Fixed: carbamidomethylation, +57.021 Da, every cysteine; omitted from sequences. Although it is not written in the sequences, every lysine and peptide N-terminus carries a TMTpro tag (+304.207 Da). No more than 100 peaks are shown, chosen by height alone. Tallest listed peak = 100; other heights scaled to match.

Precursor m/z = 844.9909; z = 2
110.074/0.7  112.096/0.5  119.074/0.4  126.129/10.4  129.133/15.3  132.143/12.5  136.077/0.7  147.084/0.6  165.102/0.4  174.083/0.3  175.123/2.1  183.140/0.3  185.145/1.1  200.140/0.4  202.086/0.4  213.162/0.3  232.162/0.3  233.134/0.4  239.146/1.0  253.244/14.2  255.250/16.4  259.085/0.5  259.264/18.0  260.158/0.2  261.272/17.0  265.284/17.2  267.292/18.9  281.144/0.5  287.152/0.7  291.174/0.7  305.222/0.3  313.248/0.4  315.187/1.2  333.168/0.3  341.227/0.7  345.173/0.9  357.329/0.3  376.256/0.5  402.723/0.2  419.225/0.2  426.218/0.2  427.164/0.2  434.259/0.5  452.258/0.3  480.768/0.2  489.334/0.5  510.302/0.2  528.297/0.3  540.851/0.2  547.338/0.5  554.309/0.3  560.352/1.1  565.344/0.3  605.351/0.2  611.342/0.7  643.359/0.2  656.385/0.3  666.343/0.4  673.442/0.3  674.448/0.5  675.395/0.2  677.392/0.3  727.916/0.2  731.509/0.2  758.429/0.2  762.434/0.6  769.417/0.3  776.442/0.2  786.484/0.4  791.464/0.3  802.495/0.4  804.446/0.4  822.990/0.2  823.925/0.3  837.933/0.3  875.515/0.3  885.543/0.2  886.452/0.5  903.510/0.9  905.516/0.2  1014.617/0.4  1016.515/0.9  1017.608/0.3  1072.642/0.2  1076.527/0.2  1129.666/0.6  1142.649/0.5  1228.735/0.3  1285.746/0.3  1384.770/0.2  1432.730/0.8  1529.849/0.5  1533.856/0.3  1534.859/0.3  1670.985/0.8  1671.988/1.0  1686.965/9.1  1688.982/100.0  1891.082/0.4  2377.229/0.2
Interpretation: EIEQVILVGGATR (prob. 60%)
Observed mass: 1687.967 Da
Peak annotations: 126.129 -> reporter ion | 129.133 -> reporter ion | 132.143 -> reporter ion | 434.259 -> b1 | 547.338 -> b2 | 656.385 -> y7-NH3 | 776.442 -> a4 | 786.484 -> y8 | 804.446 -> b4 | 875.515 -> a5 | 885.543 -> y9 | 903.510 -> b5 | 1129.666 -> b7 | 1142.649 -> y11 | 1228.735 -> b8 | 1285.746 -> b9 | 1688.982 -> precursor

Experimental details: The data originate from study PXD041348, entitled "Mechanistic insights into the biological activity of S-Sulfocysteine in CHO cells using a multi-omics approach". The sample comes from Cricetulus griseus. Sample details: run type: fraction series; strain: CHO-K1 GS; material: cells; extract: tryptic peptides, high pH reversed-phase fraction; fraction: fraction 3. The sample was digested using trypsin. MS instrument: timsTOF Pro.